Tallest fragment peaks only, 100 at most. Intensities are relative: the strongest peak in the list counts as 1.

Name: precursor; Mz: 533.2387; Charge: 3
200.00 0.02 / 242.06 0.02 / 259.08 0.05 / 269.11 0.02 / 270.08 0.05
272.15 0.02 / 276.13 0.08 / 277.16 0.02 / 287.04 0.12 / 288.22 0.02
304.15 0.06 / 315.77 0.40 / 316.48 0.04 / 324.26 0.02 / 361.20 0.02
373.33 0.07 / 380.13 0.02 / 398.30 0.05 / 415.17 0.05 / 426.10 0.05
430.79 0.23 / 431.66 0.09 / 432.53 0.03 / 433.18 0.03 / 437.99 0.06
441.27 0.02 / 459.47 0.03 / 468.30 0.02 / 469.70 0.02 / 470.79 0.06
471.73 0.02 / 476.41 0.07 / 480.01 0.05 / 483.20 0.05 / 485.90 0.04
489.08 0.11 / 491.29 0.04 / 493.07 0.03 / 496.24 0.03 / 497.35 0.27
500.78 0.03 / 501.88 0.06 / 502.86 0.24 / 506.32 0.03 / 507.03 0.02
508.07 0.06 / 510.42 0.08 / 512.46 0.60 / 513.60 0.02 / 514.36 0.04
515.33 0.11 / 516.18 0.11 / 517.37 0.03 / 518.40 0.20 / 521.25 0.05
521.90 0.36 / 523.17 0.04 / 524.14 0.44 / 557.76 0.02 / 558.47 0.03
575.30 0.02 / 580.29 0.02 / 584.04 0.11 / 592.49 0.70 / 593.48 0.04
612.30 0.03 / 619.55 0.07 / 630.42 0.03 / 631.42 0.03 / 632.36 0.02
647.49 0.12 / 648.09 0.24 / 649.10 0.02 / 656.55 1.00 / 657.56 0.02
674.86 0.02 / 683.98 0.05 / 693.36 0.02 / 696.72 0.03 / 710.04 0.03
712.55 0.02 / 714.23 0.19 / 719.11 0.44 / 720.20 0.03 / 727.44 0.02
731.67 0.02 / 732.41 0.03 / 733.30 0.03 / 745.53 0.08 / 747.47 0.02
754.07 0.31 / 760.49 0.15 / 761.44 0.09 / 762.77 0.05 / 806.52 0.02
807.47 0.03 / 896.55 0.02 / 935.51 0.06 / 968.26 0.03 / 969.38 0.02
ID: (cam)-NDQC(cam)YDDIRVSR (75%); else ND(cam)QC(cam)YDDIRVSR (5%)
From protein: Coronin-1C (Coro1c, Q9WUM4); Protein's organism: Mus musculus
Identified fragments (top candidate): y3 at 361.20, y5 at 630.42, y5(2+) at 315.77, y6 at 745.53, y7(2+) at 430.79, y8(2+) at 512.46, y9(2+) at 592.49, y10(2+) at 656.55, y11(2+) at 714.23, b2 at 287.04, b3 at 415.17, b4 at 575.30, b7 at 968.26, y10-H2O(2+) at 647.49, b7 M+1 at 969.38

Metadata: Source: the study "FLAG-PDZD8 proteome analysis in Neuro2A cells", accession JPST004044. Material from Mus musculus was analysed. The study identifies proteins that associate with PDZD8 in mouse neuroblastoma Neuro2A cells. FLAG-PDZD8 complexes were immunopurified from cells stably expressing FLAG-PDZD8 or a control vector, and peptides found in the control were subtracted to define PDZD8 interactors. The sample: strain: Neuro2A; material: cells; extract: FLAG immunoprecipitate. enzyme=trypsin. Spectra were acquired on LTQ Orbitrap. MS2 resolution: low (0.5 m/z tolerance).